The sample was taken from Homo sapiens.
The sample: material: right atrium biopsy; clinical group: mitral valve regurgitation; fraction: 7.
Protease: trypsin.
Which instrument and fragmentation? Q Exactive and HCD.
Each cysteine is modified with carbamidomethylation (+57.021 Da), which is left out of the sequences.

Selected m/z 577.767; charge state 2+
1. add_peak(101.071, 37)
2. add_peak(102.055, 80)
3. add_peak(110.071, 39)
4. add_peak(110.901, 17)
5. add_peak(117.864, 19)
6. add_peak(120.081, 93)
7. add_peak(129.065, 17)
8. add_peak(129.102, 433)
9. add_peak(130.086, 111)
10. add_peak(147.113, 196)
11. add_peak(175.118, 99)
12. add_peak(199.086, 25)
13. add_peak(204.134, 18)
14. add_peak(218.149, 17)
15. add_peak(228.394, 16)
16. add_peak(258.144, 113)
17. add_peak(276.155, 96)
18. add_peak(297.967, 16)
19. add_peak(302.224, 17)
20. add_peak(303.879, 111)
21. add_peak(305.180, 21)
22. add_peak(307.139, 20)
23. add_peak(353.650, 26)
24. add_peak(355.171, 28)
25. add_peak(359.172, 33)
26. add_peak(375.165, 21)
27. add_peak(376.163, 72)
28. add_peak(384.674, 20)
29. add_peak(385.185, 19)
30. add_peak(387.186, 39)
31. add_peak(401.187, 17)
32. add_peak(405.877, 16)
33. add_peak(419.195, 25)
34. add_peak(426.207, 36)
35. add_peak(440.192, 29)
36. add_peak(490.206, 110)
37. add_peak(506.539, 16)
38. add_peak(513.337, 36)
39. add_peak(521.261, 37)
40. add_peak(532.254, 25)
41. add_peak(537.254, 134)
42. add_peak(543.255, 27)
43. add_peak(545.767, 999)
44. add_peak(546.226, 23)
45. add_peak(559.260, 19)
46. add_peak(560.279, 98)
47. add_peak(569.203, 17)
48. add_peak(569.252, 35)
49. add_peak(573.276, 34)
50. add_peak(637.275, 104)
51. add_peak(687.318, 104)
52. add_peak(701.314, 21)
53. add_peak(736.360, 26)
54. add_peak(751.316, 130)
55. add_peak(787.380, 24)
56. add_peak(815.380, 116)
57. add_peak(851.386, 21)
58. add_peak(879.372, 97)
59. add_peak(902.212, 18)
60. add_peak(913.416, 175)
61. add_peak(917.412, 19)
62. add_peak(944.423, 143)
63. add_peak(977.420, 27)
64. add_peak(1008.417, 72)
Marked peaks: y1 147.113, y2 276.155, y6 736.360, y7 851.386, b4 490.206, b5 637.275, b6 751.316, b6++ 376.163, b7 879.372, b7++ 440.192, b8 1008.417, y1-H2O 129.102, y1-NH3 130.086, y2-H2O 258.144, y3-NH3 387.186, b3-CH4SO 355.171, b4-CH4SO 426.207, b5-CH4SO 573.276, b6-CH4SO 687.318, b7-CH4SO 815.380, b8-CH4SO 944.423, prec-CH4SO++ 545.767, prec-NH3++ 569.252, imm. Q 101.071, imm. E 102.055, imm. F 120.081
ID: RM[Oxidation]DAFNQEK [99%]
Chemical formula: C47H75N15O17S
Organism: Homo sapiens